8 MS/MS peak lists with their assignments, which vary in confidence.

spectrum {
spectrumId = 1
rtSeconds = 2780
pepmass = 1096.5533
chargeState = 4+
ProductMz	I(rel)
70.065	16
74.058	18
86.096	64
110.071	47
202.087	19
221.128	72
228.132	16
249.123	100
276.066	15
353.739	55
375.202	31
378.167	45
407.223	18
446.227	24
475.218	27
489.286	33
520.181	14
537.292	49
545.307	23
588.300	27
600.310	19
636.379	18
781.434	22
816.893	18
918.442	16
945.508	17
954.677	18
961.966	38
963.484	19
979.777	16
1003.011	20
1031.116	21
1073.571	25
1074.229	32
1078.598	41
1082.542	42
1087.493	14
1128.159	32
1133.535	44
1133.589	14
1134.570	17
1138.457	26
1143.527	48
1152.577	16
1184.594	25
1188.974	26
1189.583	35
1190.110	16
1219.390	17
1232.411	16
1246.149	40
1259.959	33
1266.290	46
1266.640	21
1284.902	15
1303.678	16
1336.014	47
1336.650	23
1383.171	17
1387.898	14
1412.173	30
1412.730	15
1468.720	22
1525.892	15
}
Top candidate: TFEPLPFLQFINLGC[Carbamidomethyl]NLLTELSFGTFQ[Deamidated]AWHGMQFLHK (35%); TFEPLPFLQFINLGC[Carbamidomethyl]NLLTELSFGTFQAWHGMQ[Deamidated]FLHK (30%); another sequence or form (35%)
Precursor neutral mass: 4382.184 Da
Peaks accounted for under the best match:
* 249.123 = b2
* 221.128 = a2
* 86.096 = imm. L/I
* 110.071 = imm. H
* 1336.014 = y34^3
* 378.167 = b3
* 1133.535 = y19^2
* 961.966 = y16^2
* 375.202 = FIN internal
* 1412.173 = y24^2
* 588.300 = b5
* 475.218 = b4
* 1073.571 = b9
* 1184.594 = y30^3
* 1468.720 = y25^2
* 945.508 = b8
* 918.442 = y15^2
* 70.065 = imm. P
* 1303.678 = y33^3

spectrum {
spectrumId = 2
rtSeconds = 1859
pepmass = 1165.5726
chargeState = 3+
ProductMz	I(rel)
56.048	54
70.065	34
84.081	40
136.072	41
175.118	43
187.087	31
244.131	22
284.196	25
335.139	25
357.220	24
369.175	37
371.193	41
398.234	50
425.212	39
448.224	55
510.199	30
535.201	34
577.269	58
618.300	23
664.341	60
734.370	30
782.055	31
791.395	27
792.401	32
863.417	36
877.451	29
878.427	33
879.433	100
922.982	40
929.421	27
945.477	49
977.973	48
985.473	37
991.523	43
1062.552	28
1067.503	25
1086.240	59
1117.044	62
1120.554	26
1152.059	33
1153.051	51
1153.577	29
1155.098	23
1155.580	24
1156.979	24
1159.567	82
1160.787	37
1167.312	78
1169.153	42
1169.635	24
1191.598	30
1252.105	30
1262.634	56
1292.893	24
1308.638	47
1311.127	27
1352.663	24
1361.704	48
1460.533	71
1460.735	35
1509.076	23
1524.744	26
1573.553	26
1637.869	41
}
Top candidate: SEEYAEQLHVQLADKDLYVAEALSTLESWR at M+1 (80%); SEEYAEQLHVQ[Deamidated]LADKDLYVAEALSTLESWR (5%); another sequence or form (15%)
Precursor neutral mass: 3493.696 Da (M+1 peak)
Peaks accounted for under the best match:
* 879.433 = y7 M+1
* 1159.567 = precursor-NH3^3
* 577.269 = y4
* 1262.634 = y11
* 448.224 = y3
* 1361.704 = y12
* 1308.638 = b23^2
* 175.118 = y1
* 991.523 = y8
* 371.193 = EQL internal
* 136.072 = imm. Y
* 1637.869 = y14
* 84.081 = imm. K-NH3
* 985.473 = b17^2
* 878.427 = y7
* 1152.059 = b20^2
* 792.401 = y6 M+1
* 1252.105 = b22^2
* 1191.598 = y10
* 1062.552 = y9
* 791.395 = y6
* 1524.744 = y13

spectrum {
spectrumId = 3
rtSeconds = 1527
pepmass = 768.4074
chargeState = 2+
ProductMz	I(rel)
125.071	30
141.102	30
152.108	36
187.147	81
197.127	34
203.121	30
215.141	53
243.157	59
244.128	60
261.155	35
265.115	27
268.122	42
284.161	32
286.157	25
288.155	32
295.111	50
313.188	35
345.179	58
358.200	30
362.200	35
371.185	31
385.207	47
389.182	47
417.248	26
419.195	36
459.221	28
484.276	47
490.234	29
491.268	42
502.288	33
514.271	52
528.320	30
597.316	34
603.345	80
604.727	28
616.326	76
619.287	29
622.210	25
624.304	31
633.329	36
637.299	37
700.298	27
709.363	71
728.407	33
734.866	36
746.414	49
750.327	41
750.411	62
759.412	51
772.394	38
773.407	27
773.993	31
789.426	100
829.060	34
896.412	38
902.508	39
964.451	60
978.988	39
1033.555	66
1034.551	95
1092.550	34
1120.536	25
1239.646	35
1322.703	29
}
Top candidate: LTSTVMLWLQTNK at M+1 (90%)
Cleavages seen: 7 of 12; Precursor neutral mass: 1534.800 Da (M+1 peak)
Peaks accounted for:
* 789.426 = y6
* 1034.551 = y8 M+1
* 187.147 = a2
* 603.345 = y5
* 1033.555 = y8
* 244.128 = y2-NH3
* 345.179 = y3-NH3
* 215.141 = b2
* 759.412 = precursor-NH3^2
* 746.414 = b7
* 385.207 = b4-H2O
* 484.276 = b5-H2O
* 902.508 = y7
* 772.394 = y6-NH3
* 419.195 = STVM internal
* 633.329 = b6
* 362.200 = y3
* 261.155 = y2
* 197.127 = b2-H2O
* 728.407 = b7-H2O
* 502.288 = b5
* 288.155 = STV internal
* 284.161 = b3-H2O

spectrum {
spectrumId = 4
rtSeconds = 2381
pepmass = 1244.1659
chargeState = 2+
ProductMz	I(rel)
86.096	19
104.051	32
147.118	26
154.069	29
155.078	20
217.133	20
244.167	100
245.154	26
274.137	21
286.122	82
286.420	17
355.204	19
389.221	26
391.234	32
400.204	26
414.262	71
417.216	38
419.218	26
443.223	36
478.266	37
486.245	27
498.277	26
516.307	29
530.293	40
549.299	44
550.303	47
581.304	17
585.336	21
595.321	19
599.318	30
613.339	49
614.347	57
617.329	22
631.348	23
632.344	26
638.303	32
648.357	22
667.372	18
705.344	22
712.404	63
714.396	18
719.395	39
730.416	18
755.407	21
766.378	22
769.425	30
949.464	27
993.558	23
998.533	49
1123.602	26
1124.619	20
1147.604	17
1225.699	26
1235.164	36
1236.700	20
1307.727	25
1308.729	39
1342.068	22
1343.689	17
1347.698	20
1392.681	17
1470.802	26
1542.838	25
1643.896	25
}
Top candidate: ATMILTVGGTAYAIYQLAVASFPK at M+1 (85%); another sequence or form (15%)
Cleavages seen: 13 of 23; Precursor neutral mass: 2486.317 Da (M+1 peak)
Peaks accounted for:
* 244.167 = y2
* 286.122 = b3-H2O
* 712.404 = b7-H2O
* 614.347 = b6-H2O M+1
* 613.339 = b6-H2O
* 998.533 = b11-H2O
* 550.303 = y5 M+1
* 549.299 = y5
* 530.293 = b5
* 1308.729 = y12 M+1
* 719.395 = y7
* 417.216 = b4
* 478.266 = y4
* 1235.164 = precursor-NH3^2
* 391.234 = y3
* 104.051 = imm. M
* 769.425 = b8-H2O
* 1123.602 = y10
* 1470.802 = y13
* 389.221 = a4
* 1307.727 = y12
* 631.348 = b6
* 1236.700 = y11
* 155.078 = b2-H2O
* 86.096 = imm. L/I
* 730.416 = b7

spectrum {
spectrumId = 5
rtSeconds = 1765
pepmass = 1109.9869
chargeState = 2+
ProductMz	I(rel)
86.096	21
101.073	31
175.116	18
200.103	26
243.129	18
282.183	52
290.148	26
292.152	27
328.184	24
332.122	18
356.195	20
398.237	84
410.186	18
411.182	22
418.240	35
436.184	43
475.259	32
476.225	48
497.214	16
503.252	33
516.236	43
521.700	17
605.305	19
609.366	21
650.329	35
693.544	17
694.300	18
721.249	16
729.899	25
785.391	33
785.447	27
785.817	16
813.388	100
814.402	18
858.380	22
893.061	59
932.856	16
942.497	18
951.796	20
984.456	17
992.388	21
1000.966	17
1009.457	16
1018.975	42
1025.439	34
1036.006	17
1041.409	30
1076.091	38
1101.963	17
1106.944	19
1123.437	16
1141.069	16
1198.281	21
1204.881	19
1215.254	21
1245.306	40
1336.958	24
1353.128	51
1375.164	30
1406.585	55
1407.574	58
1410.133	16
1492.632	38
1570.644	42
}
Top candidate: GIQGFFYPWSC[Carbamidomethyl]EGDVWDR (90%)
Precursor mass error: +0.6 ppm; Cleavages seen: 8 of 17; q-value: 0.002; Precursor neutral mass: 2217.959 Da; Peptide ends: one end was not made by the enzyme
Peaks accounted for:
* 813.388 = b7
* 1406.585 = y11
* 476.225 = y3
* 650.329 = b6
* 503.252 = b5
* 290.148 = y2
* 858.380 = y7-H2O
* 86.096 = imm. L/I
* 356.195 = b4
* 175.116 = y1
* 1123.437 = y9

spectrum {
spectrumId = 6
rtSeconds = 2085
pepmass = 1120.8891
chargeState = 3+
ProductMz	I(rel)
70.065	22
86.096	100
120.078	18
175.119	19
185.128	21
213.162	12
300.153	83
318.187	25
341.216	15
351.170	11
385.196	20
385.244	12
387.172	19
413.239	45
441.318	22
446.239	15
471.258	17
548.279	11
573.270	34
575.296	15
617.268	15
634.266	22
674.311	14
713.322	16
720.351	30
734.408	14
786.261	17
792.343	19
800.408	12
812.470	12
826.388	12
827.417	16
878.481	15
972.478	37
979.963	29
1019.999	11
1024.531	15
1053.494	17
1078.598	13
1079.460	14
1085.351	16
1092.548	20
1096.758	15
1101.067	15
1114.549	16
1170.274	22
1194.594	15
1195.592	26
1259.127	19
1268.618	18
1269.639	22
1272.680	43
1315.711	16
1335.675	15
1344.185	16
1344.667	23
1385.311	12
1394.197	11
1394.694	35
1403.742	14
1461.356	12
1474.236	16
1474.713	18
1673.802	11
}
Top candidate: LADLC[Carbamidomethyl]TGLQ[Deamidated]GFLIFHSFGGGTGSGFASLLMER (80%); LADLC[Carbamidomethyl]TGLQGFLIFHSFGGGTGSGFASLLMER at M+1 (10%)
Precursor neutral mass: 3359.645 Da
Peaks accounted for under the best match:
* 86.096 = imm. L/I
* 300.153 = b3
* 413.239 = b4
* 1394.694 = y27^2
* 573.270 = b5
* 720.351 = y15^2
* 185.128 = b2
* 1092.548 = y21^2
* 1259.127 = y24^2
* 175.119 = y1
* 1474.713 = y28^2
* 1268.618 = y12
* 120.078 = imm. F
* 1344.185 = y26^2
* 713.322 = b7-H2O
* 575.296 = y11-H2O^2
* 1335.675 = y26-NH3^2
* 1194.594 = y23^2
* 1403.742 = b13
* 674.311 = b6
* 385.244 = a4
* 548.279 = y4
* 1673.802 = y17

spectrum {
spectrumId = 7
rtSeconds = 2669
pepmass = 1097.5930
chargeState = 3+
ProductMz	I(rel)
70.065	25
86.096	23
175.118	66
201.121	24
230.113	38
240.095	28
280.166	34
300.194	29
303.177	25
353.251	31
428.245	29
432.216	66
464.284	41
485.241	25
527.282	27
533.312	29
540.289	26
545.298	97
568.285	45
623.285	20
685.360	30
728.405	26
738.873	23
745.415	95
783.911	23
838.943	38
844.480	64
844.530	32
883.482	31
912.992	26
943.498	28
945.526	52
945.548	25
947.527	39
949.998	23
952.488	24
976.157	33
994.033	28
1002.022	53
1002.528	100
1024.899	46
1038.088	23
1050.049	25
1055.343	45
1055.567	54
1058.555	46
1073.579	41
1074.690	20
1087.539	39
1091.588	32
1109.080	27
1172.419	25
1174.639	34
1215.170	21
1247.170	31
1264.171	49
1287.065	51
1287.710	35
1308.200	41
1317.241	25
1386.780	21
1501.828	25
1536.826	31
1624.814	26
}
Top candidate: SIPLAVTDALGHIMEQLNVLTQTVSILEQR at M+1 (90%)
Cleavages seen: 14 of 29; Precursor neutral mass: 3289.757 Da (M+1 peak)
Peaks accounted for:
* 1002.528 = b19^2 M+1
* 545.298 = y4
* 745.415 = y6
* 432.216 = y3
* 175.118 = y1
* 844.480 = y7
* 1055.567 = y9-H2O
* 1002.022 = b19^2
* 945.526 = y8
* 1264.171 = b24-H2O^2
* 1058.555 = b20^2
* 1308.200 = b25-NH3^2
* 1073.579 = y9
* 464.284 = b5-H2O
* 838.943 = b16^2
* 230.113 = TQ internal
* 1287.710 = y11
* 280.166 = b3-H2O
* 1174.639 = y10
* 1091.588 = precursor-NH3^3
* 1247.170 = y22^2
* 1536.826 = y28-NH3^2
* 428.245 = NVLT internal
* 943.498 = b18-H2O^2
* 1109.080 = b21^2
* 527.282 = y4-H2O
* 70.065 = imm. P
* 1050.049 = b20-NH3^2
* 303.177 = y2
* 201.121 = b2
* 952.488 = b18^2
* 86.096 = imm. L/I
* 1386.780 = y12

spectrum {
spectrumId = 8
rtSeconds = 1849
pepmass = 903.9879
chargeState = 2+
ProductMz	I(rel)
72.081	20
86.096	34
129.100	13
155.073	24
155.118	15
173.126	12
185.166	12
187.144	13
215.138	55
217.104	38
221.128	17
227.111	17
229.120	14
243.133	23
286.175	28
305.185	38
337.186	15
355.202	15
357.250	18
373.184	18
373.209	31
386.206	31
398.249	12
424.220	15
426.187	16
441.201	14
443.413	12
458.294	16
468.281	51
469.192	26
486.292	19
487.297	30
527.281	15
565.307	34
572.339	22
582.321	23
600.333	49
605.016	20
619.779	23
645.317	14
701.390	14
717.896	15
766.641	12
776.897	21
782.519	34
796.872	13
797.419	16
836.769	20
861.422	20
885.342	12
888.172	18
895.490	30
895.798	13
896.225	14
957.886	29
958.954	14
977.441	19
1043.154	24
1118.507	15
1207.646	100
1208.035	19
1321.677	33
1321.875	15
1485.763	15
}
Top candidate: TLASLNPESCLFIIASK (85%); another sequence or form (15%)
Precursor mass error: +0.8 ppm; Cleavages seen: 6 of 16; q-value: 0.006; Precursor neutral mass: 1805.961 Da
Peaks accounted for:
* 1207.646 = y11
* 215.138 = b2
* 468.281 = b5-H2O
* 600.333 = b6
* 305.185 = y3
* 86.096 = imm. L/I
* 1321.677 = y12
* 373.209 = b4
* 386.206 = ASLN internal
* 895.490 = precursor-NH3^2
* 286.175 = b3
* 582.321 = b6-H2O
* 572.339 = a6
* 486.292 = b5
* 1485.763 = b14-NH3
* 355.202 = b4-H2O
* 717.896 = y13^2
* 187.144 = a2

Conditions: The sample originates from Equus caballus. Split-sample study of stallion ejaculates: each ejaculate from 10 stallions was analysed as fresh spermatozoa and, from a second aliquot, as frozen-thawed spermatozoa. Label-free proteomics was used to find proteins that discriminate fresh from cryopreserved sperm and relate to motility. The proteins underwent trypsin digestion. Dissociation method: CID.